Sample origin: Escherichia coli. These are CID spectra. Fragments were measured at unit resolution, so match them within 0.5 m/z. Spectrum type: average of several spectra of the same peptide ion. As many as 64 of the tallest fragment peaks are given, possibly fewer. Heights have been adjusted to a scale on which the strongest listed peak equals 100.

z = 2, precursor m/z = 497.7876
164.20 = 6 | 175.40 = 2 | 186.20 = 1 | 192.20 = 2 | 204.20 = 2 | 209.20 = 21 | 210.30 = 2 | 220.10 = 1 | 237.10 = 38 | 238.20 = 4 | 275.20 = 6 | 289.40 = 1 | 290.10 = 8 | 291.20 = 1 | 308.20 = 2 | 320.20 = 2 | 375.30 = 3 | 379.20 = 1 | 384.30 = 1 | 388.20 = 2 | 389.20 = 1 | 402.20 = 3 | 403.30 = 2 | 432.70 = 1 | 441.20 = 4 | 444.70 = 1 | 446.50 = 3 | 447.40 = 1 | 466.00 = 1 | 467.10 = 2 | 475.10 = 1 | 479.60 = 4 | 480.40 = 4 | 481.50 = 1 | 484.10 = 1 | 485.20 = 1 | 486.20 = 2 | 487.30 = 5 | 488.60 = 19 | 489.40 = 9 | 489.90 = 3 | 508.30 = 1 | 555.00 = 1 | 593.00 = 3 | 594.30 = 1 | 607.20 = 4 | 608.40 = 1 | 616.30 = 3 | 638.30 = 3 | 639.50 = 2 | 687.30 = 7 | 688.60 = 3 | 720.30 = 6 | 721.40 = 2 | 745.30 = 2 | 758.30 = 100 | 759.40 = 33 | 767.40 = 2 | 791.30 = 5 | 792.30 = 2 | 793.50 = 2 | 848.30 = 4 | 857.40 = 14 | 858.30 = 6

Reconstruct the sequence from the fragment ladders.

Precursor record: m/z 497.7876 | charge 2+ | neutral mass 993.561 Da.

y-ion series, C-terminus onward, starting at 19.018 (water plus a proton):
y? 275.20: +256.18 = possibly K/Q + K/Q
y? 388.20: +113.00 = L/I
y? 487.30: +99.10 = V
y? 616.30: +129.00 = E
y? 687.30: +71.00 = A
y? 758.30: +71.00 = A
y? 857.40: +99.10 = V
Difference between MH+ and the last y ion: 137.17 = H

The b series is read from the N-terminus and starts from a proton (1.007):
b2 237.10: +236.09 = a gap (could be H + V, in either order)
b3 308.20: +71.10 = A
b? 607.20: +299.00 = a gap (could be L/I + W, in either order)
b? 720.30: +113.10 = L/I
b? 791.30: +71.00 = A
b? 848.30: +57.00 = G
MH+ - H2O - last b ion: 128.26 = K/Q

The matched peptide reads HVAAEVIAGK and has a calculated mass of 993.561 Da. The mass differences alone cannot distinguish L from I or K from Q.

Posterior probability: 0.99
Fragment ions:
ion	m/z
a2	209.20
b2	237.10
y3	275.20
b3-H2O	290.10
b3	308.20
y4	388.20
y5	487.30
precursor-H2O++	488.60
b6	607.20
y6	616.30
y7	687.30
b7	720.30
b7 isotope	721.40
y8	758.30
y8 isotope	759.40
b8	791.30
b8 isotope	792.30
b9	848.30
y9	857.40
y9 isotope	858.30